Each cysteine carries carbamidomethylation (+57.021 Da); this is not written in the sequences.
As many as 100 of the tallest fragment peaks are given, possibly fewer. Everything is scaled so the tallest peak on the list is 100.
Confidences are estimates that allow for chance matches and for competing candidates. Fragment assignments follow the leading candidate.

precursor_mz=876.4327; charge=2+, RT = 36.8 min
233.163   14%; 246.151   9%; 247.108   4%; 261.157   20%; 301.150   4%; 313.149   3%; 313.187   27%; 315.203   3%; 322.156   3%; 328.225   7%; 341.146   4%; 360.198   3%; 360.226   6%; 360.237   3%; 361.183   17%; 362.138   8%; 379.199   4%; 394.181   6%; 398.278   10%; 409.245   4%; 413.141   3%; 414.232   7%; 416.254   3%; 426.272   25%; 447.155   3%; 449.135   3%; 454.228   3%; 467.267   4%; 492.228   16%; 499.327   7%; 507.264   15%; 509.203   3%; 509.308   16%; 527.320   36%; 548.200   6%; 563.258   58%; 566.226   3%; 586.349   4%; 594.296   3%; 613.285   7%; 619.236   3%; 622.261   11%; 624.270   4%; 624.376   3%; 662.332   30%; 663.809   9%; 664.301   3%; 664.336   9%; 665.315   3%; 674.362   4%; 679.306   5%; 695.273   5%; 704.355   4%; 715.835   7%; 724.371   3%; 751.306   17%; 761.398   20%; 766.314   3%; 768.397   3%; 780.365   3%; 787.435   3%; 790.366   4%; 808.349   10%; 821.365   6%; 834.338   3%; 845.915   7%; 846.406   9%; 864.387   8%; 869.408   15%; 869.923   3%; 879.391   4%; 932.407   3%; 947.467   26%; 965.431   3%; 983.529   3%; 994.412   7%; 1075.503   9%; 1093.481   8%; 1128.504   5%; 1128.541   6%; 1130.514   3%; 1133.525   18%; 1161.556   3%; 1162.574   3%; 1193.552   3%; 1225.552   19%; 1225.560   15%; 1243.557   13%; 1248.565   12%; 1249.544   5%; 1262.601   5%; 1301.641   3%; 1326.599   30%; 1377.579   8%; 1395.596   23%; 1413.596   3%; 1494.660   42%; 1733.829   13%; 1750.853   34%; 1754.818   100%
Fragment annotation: 313.187 b3, 322.156 y2, 328.225 int. LIT, 398.278 a4, 409.245 b4-17, 426.272 b4, 499.327 a5, 509.308 b5-18, 527.320 b5, 613.285 y10^2+, 622.261 y5, 624.376 b6, 663.809 y11^2+, 751.306 y6, 787.435 b7, 864.387 y7, 965.431 y8, 1128.504 y9, 1161.556 y10-64, 1225.552 y10, 1262.601 y11-64, 1326.599 y11
Likeliest peptide: AQLITPYTLEANDM[+15.9949]R (prob. 0.99)
Mods: oxidation on M14 | Elemental formula: C75H122N20O26S | Calculated mass: 1750.8560 Da | Bond coverage: 9 of 14 | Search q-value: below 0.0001 | From protein: Chitooligosaccharide deacetylase (CCNA_02688, A0A0H3CB99) | Protein's organism: Caulobacter vibrioides | Neutral mass: 1750.851 Da

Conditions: The sample analysed here came from Caulobacter vibrioides NA1000. Recorded for this sample: strain: NA1000; material: whole cells. Proteins were proteolysed with trypsin. The data come from timsTOF Pro.